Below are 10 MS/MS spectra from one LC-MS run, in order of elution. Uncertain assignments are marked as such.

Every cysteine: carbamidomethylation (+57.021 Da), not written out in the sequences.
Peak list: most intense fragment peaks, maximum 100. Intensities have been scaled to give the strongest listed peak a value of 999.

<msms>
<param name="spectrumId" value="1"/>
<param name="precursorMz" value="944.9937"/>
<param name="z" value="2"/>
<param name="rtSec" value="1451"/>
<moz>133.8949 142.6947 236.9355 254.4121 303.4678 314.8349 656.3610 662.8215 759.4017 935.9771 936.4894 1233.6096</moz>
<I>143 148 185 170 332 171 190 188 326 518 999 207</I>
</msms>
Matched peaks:
1233.6096: y12
759.4017: y14^2+
656.3610: b5
935.9771: p-H2O^2+
936.4894: p-NH3^2+
Matches: {"ELEKRPYAPGPHGPGQR": 0.60, "other": 0.40}
Observed mass: 1887.973 Da

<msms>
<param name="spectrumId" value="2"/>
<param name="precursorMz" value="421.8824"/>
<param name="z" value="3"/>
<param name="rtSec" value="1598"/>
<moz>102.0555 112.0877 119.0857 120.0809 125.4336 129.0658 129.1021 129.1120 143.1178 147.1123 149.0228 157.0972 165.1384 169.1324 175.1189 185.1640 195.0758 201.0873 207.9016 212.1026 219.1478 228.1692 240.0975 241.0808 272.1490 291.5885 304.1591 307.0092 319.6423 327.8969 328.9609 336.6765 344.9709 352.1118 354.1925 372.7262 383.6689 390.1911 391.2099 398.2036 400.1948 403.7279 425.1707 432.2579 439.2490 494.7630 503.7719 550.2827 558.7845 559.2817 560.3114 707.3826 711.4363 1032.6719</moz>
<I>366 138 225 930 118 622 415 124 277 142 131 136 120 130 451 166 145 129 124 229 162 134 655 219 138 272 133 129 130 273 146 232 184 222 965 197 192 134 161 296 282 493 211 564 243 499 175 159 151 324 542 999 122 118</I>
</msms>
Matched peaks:
175.1189: y1
304.1591: y2
432.2579: y3
560.3114: y4
707.3826: y5
354.1925: y5^2+
403.7279: y6^2+
439.2490: y7^2+
503.7719: y8^2+
272.1490: y4-NH3^2+
494.7630: y8-H2O^2+
558.7845: y9-H2O^2+
559.2817: y9-NH3^2+
240.0975: b2-H2O
241.0808: b2-NH3
102.0555: a1
201.0873: internal EA
112.0877: Imm-R-NH3
120.0809: Imm-F
129.1120: Imm-R
Matches: {"EQEAVFQKER": 0.99}
Species: Bacillus atrophaeus | Observed mass: 1262.625 Da

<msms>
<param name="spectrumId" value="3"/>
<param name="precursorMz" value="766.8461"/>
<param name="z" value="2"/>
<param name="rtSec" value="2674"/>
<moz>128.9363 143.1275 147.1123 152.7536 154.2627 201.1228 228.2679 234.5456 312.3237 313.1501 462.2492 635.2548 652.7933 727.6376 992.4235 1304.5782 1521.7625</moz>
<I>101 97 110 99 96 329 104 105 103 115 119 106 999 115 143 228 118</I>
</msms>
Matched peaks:
147.1123: y1
462.2492: y4
992.4235: y8
1304.5782: y11
652.7933: y11^2+
201.1228: a2
313.1501: internal PNT
Matches: {"DIPNTYHDDVSEK": 0.90}
Species: Bacillus atrophaeus | Observed mass: 1531.678 Da

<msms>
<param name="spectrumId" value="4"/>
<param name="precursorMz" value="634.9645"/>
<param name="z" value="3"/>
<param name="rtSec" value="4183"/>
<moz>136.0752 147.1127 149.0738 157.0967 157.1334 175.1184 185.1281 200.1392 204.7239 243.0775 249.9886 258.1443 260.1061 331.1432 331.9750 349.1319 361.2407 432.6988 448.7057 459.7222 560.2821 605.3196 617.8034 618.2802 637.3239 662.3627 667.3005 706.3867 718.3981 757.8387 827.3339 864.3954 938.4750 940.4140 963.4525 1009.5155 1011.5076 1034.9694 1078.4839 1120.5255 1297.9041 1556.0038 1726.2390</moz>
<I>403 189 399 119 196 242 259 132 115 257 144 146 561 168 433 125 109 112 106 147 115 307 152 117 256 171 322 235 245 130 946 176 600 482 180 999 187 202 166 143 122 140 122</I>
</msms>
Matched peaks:
175.1184: y1
667.3005: y5
827.3339: y6
940.4140: y7
864.3954: b7
432.6988: b7^2+
963.4525: b8
Matches: {"LKEMM[Oxidation]TNVICEESFR": 0.45, "LKEM[Oxidation]MTNVICEESFR": 0.40}
The peaks do not settle the modification site.
Species: Bacillus atrophaeus | Observed mass: 1901.872 Da
Likely interfering peptide: MQAGYIDETLK/2 at m/z 634.81, with y1 147.1127, b2 260.1061, b3 331.1432, y3 361.2407, y6 718.3981, y8 938.4750, y9 1009.5155

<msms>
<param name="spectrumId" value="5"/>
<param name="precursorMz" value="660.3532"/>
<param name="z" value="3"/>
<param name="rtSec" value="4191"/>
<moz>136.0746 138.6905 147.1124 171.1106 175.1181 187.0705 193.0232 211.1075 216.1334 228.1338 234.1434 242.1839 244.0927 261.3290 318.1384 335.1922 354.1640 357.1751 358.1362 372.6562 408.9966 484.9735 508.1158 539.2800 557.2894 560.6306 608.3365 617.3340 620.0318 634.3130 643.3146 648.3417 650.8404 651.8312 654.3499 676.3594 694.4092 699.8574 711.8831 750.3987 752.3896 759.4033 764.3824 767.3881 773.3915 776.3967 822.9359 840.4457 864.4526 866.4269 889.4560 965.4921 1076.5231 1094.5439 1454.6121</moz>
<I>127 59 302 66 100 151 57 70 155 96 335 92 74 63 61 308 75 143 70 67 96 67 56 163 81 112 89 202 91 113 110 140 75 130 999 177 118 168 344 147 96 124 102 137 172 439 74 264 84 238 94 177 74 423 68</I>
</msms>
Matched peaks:
147.1124: y1
234.1434: y2
335.1922: y3
694.4092: y6
676.3594: y12^2+
711.8831: y13^2+
776.3967: y14^2+
840.4457: y15^2+
560.6306: y15^3+
617.3340: y17^3+
187.0705: b2
557.2894: b5
643.3146: b12^2+
699.8574: b13^2+
773.3915: b14^2+
822.9359: b15^2+
216.1334: y2-H2O
767.3881: y14-H2O^2+
539.2800: b5-H2O
634.3130: b12-H2O^2+
764.3824: b14-H2O^2+
864.4526: b16-H2O^2+
654.3499: p-H2O^3+
171.1106: internal GL
242.1839: internal LK
Matches: {"EGLKEAGISREDLFVTSK": 0.99}
Species: Bacillus atrophaeus | Observed mass: 1978.038 Da

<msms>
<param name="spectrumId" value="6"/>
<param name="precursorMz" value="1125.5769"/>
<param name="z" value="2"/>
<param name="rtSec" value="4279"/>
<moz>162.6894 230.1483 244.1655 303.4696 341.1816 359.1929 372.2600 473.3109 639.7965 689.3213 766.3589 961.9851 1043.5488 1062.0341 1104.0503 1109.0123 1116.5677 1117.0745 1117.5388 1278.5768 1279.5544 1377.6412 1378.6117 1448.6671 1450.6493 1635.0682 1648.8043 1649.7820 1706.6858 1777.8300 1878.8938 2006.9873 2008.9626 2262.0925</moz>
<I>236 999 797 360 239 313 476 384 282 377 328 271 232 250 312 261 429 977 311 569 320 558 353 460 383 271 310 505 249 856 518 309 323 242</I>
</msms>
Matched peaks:
244.1655: y2
372.2600: y3
473.3109: y4
961.9851: y17^2+
1278.5768: b11
639.7965: b11^2+
1377.6412: b12
689.3213: b12^2+
1448.6671: b13
1648.8043: b15
1777.8300: b16
1878.8938: b17
2006.9873: b18
766.3589: b14-H2O^2+
1116.5677: p-H2O^2+
1117.0745: p-NH3^2+
230.1483: internal TK
341.1816: internal ETK-H2O
359.1929: internal ETK
Matches: {"VLDRFSEACAEVATVETKPK": 0.90}
Species: Bacillus atrophaeus | Observed mass: 2249.139 Da

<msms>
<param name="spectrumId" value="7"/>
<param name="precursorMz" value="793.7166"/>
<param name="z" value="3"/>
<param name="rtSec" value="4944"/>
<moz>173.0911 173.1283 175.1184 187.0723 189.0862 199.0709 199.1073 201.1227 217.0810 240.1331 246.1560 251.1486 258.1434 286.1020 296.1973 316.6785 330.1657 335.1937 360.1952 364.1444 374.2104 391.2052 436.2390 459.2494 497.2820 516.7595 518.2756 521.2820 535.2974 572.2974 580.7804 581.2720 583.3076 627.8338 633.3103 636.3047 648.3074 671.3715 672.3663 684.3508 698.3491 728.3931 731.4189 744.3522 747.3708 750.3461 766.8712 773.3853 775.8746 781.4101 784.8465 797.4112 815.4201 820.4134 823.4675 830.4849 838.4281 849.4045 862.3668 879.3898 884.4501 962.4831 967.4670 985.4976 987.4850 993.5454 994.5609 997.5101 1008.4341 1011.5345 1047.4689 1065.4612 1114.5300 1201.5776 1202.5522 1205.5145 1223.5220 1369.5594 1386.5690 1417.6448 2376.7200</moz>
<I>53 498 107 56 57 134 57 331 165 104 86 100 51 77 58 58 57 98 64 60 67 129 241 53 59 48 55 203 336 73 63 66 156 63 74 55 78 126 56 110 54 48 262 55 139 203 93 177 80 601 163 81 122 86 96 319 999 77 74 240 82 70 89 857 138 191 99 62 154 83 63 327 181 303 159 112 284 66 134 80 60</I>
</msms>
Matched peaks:
335.1937: y3
436.2390: y4
583.3076: y5
684.3508: y6
781.4101: y7
391.2052: y7^2+
838.4281: y8
985.4976: y9
1114.5300: y10
1201.5776: y11
1417.6448: y13
201.1227: b2
330.1657: b3
572.2974: b5
671.3715: b6
728.3931: b7
815.4201: b8
962.4831: b9
633.3103: b12^2+
820.4134: y8-H2O
797.4112: b8-H2O
516.7595: b10-NH3^2+
580.7804: b11-H2O^2+
581.2720: b11-NH3^2+
173.1283: a2
189.0862: internal TS
199.0709: internal SE-H2O
199.1073: internal PT
217.0810: internal SE
240.1331: internal EK-H2O
258.1434: internal EK
Matches: {"TVEKNVGSFSESEFGPTFTSTK": 0.99}
Species: Bacillus atrophaeus | Observed mass: 2378.128 Da
Likely interfering peptide: IHANVPVVYYGTGEENDFQAR/3 at m/z 793.72, with y1 175.1184, y2 246.1560, b2 251.1486, y4 521.2820, b5 535.2974, y5 636.3047, b7 731.4189, y6 750.3461, b8 830.4849, y7 879.3898, b9 993.5454, y8 1008.4341, y9 1065.4612, y11 1223.5220

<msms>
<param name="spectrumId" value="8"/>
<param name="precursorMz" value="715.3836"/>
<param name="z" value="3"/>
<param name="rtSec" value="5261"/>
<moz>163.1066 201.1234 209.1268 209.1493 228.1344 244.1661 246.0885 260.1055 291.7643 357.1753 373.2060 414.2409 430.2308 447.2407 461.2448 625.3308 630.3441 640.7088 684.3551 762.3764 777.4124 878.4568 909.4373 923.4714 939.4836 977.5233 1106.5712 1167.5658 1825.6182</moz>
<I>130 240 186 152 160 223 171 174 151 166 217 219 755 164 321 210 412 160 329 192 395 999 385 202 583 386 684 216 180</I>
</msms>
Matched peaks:
373.2060: y3
430.2308: y4
630.3441: y6
777.4124: y7
878.4568: y8
977.5233: y9
1106.5712: y10
939.4836: b10
684.3551: b14^2+
461.2448: b10-H2O^2+
625.3308: b13-NH3^2+
201.1234: internal VT
Matches: {"AGTALKPGNEVEVTFSLGPEK": 0.90}
Species: Bacillus atrophaeus | Observed mass: 2143.129 Da

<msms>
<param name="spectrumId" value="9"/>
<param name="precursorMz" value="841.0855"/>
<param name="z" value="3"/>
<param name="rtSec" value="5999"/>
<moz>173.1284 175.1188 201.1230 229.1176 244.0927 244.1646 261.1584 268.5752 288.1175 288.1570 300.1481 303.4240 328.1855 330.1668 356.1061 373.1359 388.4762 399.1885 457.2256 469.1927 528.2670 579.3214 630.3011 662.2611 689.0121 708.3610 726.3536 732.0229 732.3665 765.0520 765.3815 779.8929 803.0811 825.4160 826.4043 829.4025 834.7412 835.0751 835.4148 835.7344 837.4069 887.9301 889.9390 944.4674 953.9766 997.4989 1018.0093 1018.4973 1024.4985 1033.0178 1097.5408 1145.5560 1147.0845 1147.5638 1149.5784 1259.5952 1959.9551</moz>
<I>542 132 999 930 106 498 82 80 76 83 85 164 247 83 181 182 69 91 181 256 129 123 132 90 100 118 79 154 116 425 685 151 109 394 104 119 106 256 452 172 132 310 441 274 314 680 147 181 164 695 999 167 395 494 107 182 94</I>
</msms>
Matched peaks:
175.1188: y1
579.3214: y5
708.3610: y6
825.4160: y15^2+
889.9390: y16^2+
953.9766: y17^2+
997.4989: y18^2+
1033.0178: y19^2+
1097.5408: y20^2+
732.0229: y20^3+
1147.0845: y21^2+
765.0520: y21^3+
229.1176: b2
328.1855: b3
457.2256: b4
528.2670: b5
1024.4985: y19-NH3^2+
201.1230: a2
835.0751: p-H2O^3+
835.4148: p-NH3^3+
244.0927: internal NE
288.1175: internal EAS
765.3815: y21^3+ M+1
Matches: {"DIVEASKEGNERAETALEVFASR": 0.90}
Species: Bacillus atrophaeus | Observed mass: 2520.235 Da

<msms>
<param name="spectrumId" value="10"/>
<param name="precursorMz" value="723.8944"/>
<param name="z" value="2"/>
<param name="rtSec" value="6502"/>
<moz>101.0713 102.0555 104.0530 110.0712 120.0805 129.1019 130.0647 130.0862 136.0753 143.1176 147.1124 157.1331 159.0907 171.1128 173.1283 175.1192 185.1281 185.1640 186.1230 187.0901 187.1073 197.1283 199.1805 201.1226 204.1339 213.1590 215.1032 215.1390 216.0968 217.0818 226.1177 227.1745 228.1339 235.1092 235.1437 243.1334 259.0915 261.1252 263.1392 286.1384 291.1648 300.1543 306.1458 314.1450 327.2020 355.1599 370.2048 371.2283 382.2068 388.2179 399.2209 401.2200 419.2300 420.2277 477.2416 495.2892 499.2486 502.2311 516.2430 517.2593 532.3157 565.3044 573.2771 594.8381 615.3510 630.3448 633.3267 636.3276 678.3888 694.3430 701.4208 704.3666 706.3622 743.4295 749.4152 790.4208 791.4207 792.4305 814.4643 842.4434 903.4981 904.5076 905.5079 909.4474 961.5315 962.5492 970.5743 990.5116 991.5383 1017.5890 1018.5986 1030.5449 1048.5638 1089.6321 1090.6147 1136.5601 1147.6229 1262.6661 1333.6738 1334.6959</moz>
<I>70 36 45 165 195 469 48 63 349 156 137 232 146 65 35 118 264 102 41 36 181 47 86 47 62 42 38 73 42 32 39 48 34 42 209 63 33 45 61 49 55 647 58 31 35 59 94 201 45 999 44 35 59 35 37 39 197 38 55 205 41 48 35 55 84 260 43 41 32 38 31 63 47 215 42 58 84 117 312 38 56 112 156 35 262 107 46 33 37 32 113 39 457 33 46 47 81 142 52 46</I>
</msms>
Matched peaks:
147.1124: y1
204.1339: y2
291.1648: y3
388.2179: y4
517.2593: y5
630.3448: y6
743.4295: y7
814.4643: y8
961.5315: y9
1048.5638: y10
1147.6229: y11
1262.6661: y12
185.1281: b2
300.1543: b3
399.2209: b4
633.3267: b6
704.3666: b7
129.1019: y1-H2O
130.0862: y1-NH3
186.1230: y2-H2O
187.1073: y2-NH3
370.2048: y4-H2O
499.2486: y5-H2O
1030.5449: y10-H2O
157.1331: a2
371.2283: a4
199.1805: internal IL-CO
215.1032: internal DV
215.1390: internal LE-CO
227.1745: internal IL
235.1092: internal SF
243.1334: internal LE
286.1384: internal ADV
306.1458: internal SFA
419.2300: internal SFAI
102.0555: Imm-E
120.0805: Imm-F
Matches: {"IADVSFAILEPSGK": 0.99}
Species: Bacillus atrophaeus | Observed mass: 1445.774 Da

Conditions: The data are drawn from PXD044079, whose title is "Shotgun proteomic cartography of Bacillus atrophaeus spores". The sample comes from Bacillus atrophaeus ATCC 9372. Recorded for this sample: strain: ATCC 9372; material: spores; extract: SDS-PAGE single band, trypsin digest. Digested with trypsin. Data acquired on Q Exactive HF.